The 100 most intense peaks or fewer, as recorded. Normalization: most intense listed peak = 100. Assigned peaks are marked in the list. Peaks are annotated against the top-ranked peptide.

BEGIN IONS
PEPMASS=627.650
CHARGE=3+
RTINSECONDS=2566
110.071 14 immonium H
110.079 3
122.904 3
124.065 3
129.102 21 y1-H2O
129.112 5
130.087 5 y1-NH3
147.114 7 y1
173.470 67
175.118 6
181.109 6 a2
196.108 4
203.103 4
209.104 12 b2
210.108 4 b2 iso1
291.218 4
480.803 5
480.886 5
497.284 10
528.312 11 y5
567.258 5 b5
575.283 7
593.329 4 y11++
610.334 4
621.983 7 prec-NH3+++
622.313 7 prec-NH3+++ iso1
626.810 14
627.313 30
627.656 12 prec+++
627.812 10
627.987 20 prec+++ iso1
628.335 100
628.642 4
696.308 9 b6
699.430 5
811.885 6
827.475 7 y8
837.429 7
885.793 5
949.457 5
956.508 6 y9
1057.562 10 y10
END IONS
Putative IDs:
1) HATEQEKTEEGLGPNIK: 99%
Mods: none; Monoisotopic mass: 1879.9276 Da; Matched intensity: 35%; Species: Homo sapiens; Neutral mass: 1879.928 Da

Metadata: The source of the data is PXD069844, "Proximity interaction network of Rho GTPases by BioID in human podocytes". organism=Homo sapiens. Sample conditions: material: immortalized podocytes, streptavidin pulldown; treatment: BioID bait Cdc42; genotype: wild type. Protease for the digest: trypsin. Analysis was carried out on Orbitrap Fusion.